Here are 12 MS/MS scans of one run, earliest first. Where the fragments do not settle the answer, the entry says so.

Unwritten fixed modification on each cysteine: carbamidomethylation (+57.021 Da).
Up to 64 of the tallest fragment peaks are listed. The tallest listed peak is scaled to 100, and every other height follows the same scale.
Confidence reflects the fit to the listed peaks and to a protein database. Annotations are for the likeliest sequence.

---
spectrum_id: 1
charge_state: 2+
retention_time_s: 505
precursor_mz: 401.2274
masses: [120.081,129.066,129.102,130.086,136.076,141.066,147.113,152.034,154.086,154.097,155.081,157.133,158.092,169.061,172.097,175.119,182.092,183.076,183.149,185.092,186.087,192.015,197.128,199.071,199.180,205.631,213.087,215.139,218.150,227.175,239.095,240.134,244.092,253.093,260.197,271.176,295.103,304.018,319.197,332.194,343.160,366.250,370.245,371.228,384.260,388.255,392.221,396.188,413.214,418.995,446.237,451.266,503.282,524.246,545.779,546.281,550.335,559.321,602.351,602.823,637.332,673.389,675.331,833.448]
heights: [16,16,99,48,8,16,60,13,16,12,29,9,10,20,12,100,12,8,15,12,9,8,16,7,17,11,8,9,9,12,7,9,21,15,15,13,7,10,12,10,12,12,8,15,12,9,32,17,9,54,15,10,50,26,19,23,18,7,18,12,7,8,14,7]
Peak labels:
147.113	y1
260.197	y2
388.255	y3
503.282	y4
602.351	y5
673.389	y6
129.102	y1-H2O
130.086	y1-NH3
370.245	y3-H2O
371.228	y3-NH3
182.092	b2-H2O
183.076	b2-NH3
396.188	b4-H2O
524.246	b5-H2O
637.332	b6-H2O
271.176	a3
392.221	p-H2O 2+
343.160	internal VDQ
Likeliest peptide: QAVDQIK
Certainty: firm
Other candidates: none found
PTMs: none
Calculated monoisotopic mass: 800.4392 Da
Bonds covered: 6 of 6
Taxon: Homo sapiens

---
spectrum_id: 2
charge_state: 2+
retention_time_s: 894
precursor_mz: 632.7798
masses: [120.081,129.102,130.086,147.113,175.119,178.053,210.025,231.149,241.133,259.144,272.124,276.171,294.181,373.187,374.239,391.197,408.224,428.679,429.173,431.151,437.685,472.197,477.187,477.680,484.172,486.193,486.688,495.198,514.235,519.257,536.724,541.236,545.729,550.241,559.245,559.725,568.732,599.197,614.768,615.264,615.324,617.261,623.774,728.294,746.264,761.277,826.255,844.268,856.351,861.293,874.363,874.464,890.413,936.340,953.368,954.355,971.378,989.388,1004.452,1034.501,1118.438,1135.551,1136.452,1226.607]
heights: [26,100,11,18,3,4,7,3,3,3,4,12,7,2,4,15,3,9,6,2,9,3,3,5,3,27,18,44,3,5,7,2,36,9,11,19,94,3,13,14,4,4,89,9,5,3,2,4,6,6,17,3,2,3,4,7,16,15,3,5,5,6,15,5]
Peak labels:
147.113	y1
294.181	y2
408.224	y3
761.277	y6
874.363	y7
437.685	y7 2+
989.388	y8
495.198	y8 2+
559.245	y9 2+
276.171	b2
391.197	b3
728.294	b6
429.173	b7 2+
971.378	b8
486.193	b8 2+
1118.438	b9
559.725	b9 2+
129.102	y1-H2O
130.086	y1-NH3
519.257	y4-H2O
856.351	y7-H2O
428.679	y7-H2O 2+
486.688	y8-NH3 2+
550.241	y9-H2O 2+
259.144	b2-NH3
373.187	b3-H2O
953.368	b8-H2O
954.355	b8-NH3
477.187	b8-H2O 2+
477.680	b8-NH3 2+
623.774	p-H2O 2+
120.081	F immonium
Likeliest peptide: FKDLGEENFK, carrying a calcium ion in place of two protons (+37.947 Da) at an undetermined site
Certainty: good
Other candidates: none found
Taxon: Homo sapiens

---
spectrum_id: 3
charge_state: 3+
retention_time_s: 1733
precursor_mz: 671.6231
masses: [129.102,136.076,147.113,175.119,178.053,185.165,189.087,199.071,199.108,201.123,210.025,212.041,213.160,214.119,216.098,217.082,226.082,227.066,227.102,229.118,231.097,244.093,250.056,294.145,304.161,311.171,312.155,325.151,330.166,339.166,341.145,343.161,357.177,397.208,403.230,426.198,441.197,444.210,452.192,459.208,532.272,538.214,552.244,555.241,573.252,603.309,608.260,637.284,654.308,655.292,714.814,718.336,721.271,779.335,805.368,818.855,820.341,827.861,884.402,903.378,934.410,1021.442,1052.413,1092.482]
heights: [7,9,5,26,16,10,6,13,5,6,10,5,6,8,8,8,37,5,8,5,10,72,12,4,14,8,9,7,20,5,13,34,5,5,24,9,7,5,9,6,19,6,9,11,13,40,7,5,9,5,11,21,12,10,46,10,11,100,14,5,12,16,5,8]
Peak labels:
175.119	y1
304.161	y2
403.230	y3
532.272	y4
603.309	y5
718.336	y6
805.368	y7
934.410	y8
1021.442	y9
1092.482	y10
244.093	b2
357.177	b3
721.271	b6
820.341	b7
226.082	b2-H2O
227.066	b2-NH3
339.166	b3-H2O
903.378	b8-H2O
216.098	a2
189.087	internal SE-CO
199.071	internal SE-H2O
201.123	internal VT
214.119	internal NV
217.082	internal SE
229.118	internal EV
Likeliest peptide: ENLPENVTASESDAEVER plus an aluminium ion in place of three protons (+23.958 Da), site not determined
Certainty: good
Other candidates: none found
Taxon: Homo sapiens

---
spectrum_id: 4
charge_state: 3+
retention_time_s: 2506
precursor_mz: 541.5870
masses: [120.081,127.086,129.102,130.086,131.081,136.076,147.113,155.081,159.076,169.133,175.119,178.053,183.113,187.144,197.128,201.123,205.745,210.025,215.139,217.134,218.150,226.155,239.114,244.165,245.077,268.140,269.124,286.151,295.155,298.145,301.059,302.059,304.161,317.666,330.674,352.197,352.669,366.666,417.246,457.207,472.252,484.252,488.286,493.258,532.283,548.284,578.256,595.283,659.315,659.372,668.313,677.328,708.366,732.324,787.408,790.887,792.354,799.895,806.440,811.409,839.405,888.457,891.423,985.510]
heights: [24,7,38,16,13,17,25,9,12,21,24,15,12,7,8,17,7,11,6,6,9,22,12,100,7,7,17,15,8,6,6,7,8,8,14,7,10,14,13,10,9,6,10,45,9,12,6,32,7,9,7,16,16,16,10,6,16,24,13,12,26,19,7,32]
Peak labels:
175.119	y1
304.161	y2
417.246	y3
548.284	y4
677.328	y5
792.354	y6
891.423	y7
732.324	b6
366.666	b6 2+
286.151	y2-H2O
659.315	y5-H2O
Likeliest peptide: ERPPLDVDEMLER and an aluminium ion in place of three protons (+23.958 Da), position not fixed by the fragments
Certainty: good
Other candidates: none found
Taxon: Homo sapiens

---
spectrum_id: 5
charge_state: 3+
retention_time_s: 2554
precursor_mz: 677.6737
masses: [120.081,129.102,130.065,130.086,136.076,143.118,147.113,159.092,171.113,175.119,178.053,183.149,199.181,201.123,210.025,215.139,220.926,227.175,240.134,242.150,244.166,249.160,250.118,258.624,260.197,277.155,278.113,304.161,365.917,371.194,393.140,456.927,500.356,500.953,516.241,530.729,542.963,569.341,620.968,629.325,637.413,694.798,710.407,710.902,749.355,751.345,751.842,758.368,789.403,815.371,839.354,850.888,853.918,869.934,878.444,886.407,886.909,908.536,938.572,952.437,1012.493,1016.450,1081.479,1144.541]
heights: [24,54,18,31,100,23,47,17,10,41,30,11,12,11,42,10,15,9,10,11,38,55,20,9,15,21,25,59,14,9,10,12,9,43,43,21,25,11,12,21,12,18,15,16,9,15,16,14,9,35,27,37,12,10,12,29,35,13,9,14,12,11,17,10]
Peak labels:
147.113	y1
260.197	y2
853.918	y15 2+
620.968	y17 3+
171.113	b2
530.729	b10 2+
694.798	b13 2+
751.345	b14 2+
815.371	b15 2+
850.888	b16 2+
886.407	b17 2+
129.102	y1-H2O
130.086	y1-NH3
143.118	a2
120.081	F immonium
751.842	b14 2+ 13C
886.909	b17 2+ 13C
Likeliest peptide: AVGPHQFLGDQEAIQAAIK plus a potassium ion in place of a proton (+37.956 Da), site not determined
Certainty: good
Other candidates: none found
Taxon: Homo sapiens

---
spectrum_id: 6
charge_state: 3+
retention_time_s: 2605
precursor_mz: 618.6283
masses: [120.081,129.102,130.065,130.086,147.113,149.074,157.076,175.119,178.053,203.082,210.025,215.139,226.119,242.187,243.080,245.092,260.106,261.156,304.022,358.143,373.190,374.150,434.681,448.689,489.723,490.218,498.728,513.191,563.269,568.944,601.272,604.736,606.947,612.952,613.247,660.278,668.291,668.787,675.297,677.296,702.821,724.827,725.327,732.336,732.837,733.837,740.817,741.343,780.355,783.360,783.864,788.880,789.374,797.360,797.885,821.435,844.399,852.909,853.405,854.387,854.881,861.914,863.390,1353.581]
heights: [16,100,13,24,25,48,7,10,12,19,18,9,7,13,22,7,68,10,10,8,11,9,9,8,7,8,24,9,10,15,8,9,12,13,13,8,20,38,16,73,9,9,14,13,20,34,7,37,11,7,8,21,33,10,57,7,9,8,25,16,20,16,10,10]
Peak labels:
147.113	y1
261.156	y2
498.728	y8 2+
1353.581	y11
677.296	y11 2+
741.343	y12 2+
797.885	y13 2+
861.914	y14 2+
260.106	b2
373.190	b3
675.297	b11 2+
740.817	b12 2+
797.360	b13 2+
854.387	b14 2+
129.102	y1-H2O
130.086	y1-NH3
489.723	y8-H2O 2+
490.218	y8-NH3 2+
668.291	y11-H2O 2+
668.787	y11-NH3 2+
732.336	y12-H2O 2+
732.837	y12-NH3 2+
788.880	y13-H2O 2+
789.374	y13-NH3 2+
852.909	y14-H2O 2+
853.405	y14-NH3 2+
243.080	b2-NH3
612.952	p-NH3 3+
242.187	internal LK
358.143	internal PME
854.881	b14 2+ 13C
Likeliest peptide: MQLKPMEINPEMLNK with a calcium ion in place of two protons (+37.947 Da); the site is not settled
Certainty: good
Other candidates: none found
Taxon: Homo sapiens

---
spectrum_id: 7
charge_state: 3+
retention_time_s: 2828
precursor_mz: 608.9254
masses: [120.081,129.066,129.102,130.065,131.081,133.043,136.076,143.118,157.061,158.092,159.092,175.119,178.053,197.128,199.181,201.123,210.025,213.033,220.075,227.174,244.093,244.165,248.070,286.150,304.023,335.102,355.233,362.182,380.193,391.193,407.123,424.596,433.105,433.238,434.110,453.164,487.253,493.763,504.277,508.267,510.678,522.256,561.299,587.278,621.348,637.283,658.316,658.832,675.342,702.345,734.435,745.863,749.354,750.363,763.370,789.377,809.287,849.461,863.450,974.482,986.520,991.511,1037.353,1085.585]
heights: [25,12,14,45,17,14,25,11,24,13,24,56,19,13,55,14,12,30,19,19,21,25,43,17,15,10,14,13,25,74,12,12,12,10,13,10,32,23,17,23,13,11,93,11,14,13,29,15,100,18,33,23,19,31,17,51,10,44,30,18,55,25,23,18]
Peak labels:
175.119	y1
391.193	y3
504.277	y4
561.299	y5
675.342	y6
380.193	b3
1037.353	b8
158.092	y1-NH3
286.150	y2-H2O
487.253	y4-NH3
658.316	y6-NH3
362.182	b3-H2O
120.081	F immonium
Likeliest peptide: ELHIFDNDLNGISER, carrying an iron(III) ion in place of three protons (+52.911 Da) at an undetermined site
Certainty: good
Other candidates: none found
Taxon: Homo sapiens

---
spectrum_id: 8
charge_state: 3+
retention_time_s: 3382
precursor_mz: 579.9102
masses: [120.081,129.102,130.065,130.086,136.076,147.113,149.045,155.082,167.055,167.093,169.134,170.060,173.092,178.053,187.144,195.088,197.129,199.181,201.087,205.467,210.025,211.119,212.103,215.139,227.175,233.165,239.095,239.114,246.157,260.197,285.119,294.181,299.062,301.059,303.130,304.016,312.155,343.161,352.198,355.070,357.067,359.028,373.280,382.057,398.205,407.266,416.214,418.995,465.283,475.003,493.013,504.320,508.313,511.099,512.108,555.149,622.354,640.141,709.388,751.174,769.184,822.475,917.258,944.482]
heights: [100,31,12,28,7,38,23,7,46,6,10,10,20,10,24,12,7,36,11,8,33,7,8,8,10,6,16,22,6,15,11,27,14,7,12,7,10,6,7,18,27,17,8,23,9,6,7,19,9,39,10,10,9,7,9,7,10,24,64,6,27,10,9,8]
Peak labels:
147.113	y1
294.181	y2
407.266	y3
508.313	y4
622.354	y5
709.388	y6
822.475	y7
201.087	b2
511.099	b4
640.141	b5
769.184	b6
129.102	y1-H2O
130.086	y1-NH3
751.174	b6-H2O
173.092	a2
285.119	internal SNT-H2O
303.130	internal SNT
416.214	internal ISNT
120.081	F immonium
Likeliest peptide: AEQEEEFISNTLFK, carrying an iron(III) ion in place of three protons (+52.911 Da) at an undetermined site
Certainty: good
Other candidates: none found
Taxon: Homo sapiens

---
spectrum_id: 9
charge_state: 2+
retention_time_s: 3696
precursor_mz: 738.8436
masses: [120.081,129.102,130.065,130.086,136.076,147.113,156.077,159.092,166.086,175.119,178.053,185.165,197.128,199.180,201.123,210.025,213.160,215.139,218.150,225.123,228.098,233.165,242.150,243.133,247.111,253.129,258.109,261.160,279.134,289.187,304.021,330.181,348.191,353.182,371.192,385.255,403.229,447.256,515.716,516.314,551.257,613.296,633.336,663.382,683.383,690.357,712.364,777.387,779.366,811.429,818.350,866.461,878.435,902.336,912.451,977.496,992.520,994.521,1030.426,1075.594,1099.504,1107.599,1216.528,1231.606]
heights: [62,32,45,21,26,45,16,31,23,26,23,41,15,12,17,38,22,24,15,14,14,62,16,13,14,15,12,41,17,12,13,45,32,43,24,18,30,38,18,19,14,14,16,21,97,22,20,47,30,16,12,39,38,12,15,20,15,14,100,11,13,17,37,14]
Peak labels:
147.113	y1
818.350	y7
1030.426	y9
515.716	y9 2+
1216.528	y11
261.160	b2
348.191	b3
447.256	b4
1099.504	b10
129.102	y1-H2O
130.086	y1-NH3
330.181	b3-H2O
233.165	a2
120.081	F immonium
Likeliest peptide: LFSVPDFVGDACK plus a sodium ion in place of a proton (+21.982 Da), site not determined
Certainty: good
Other candidates: none found
Taxon: Homo sapiens

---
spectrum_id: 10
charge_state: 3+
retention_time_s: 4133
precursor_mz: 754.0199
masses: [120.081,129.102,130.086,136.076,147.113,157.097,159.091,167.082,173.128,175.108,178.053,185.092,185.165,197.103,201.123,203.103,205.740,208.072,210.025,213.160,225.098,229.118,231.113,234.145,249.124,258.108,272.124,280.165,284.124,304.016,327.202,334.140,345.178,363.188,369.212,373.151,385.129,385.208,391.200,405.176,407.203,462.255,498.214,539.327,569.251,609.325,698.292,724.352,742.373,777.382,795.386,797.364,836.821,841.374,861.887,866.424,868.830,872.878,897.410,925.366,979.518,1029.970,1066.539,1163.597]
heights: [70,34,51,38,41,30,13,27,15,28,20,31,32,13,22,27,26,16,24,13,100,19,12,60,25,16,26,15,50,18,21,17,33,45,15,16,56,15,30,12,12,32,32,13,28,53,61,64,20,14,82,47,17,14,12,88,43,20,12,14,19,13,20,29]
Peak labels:
147.113	y1
391.200	y3
872.878	y15 2+
203.103	b2
129.102	y1-H2O
130.086	y1-NH3
327.202	y3-CH4SO
185.092	b2-H2O
272.124	b3-H2O
385.208	b4-H2O
175.108	a2
120.081	F immonium
Likeliest peptide: TTSLILDTPQAADLDEFPM(ox)K, carrying a calcium ion in place of two protons (+37.947 Da) at an undetermined site
Certainty: speculative
Other candidates: none found

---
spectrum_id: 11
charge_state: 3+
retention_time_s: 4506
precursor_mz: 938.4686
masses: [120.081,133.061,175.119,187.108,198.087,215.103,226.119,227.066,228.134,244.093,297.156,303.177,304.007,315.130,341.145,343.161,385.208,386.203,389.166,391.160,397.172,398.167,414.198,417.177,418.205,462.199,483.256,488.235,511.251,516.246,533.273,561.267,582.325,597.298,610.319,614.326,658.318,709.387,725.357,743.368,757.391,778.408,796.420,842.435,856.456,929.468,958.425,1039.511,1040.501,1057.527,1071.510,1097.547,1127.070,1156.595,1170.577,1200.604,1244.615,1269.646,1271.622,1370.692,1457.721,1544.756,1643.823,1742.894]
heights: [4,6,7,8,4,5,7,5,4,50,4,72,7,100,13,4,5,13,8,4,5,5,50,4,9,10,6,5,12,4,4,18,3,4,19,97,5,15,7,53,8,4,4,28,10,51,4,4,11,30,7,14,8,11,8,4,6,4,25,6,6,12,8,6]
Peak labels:
175.119	y1
303.177	y2
418.205	y3
614.326	y5
743.368	y6
842.435	y7
929.468	y8
1057.527	y9
1156.595	y10
1271.622	y11
1370.692	y12
1457.721	y13
1544.756	y14
1643.823	y15
1742.894	y16
1127.070	y21 2+
1200.604	y22 2+
244.093	b2
315.130	b3
414.198	b4
561.267	b5
658.318	b6
958.425	b9
1071.510	b10
1170.577	b11
1269.646	b12
597.298	y5-NH3
725.357	y6-H2O
1039.511	y9-H2O
1040.501	y9-NH3
227.066	b2-NH3
397.172	b4-NH3
386.203	a4
533.273	a5
187.108	internal VS
215.103	internal VD
226.119	internal PQ
228.134	internal VQ
341.145	internal PQN(deam)
343.161	internal DVQ
385.208	internal N(deam)GLV
389.166	internal SSVD
398.167	internal PQN(deam)G
511.251	internal PQN(deam)GL
610.319	internal PQN(deam)GLV
120.081	F immonium
Likeliest peptide: DQAVFPQN(deam)GLVVSSVDVQSVEPVDQR
Certainty: good
Other candidates: none found
PTMs: deamidation on N8
Calculated monoisotopic mass: 2812.3879 Da
Bonds covered: 21 of 25
Taxon: Homo sapiens

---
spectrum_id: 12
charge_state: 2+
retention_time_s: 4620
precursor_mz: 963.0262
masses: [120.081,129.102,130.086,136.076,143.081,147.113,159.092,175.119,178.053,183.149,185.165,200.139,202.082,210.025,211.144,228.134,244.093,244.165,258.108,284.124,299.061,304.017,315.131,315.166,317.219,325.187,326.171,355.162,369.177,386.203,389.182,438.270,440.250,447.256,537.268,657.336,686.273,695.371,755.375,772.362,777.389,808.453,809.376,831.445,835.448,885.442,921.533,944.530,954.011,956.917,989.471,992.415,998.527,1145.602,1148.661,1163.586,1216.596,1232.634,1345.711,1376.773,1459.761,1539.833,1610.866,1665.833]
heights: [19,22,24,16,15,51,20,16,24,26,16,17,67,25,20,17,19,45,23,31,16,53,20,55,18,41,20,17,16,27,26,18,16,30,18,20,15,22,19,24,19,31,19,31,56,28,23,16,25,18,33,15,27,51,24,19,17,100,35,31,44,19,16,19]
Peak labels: no assignments
Likeliest peptide: unknown

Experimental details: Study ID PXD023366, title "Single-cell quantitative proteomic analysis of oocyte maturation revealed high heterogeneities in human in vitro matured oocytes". Sample source (organism): Homo sapiens. Single oocytes lysed in RapiGest, reduced with DTT, alkylated with iodoacetamide, digested with trypsin, desalted on StageTips; label-free LC-MS/MS on a Q Exactive HF. Sample details: material: oocyte (single cell); time: metaphase II; treatment: in vitro maturation. Digestion enzyme: trypsin. For these measurements the instrument was Q Exactive HF and fragmentation was done by HCD.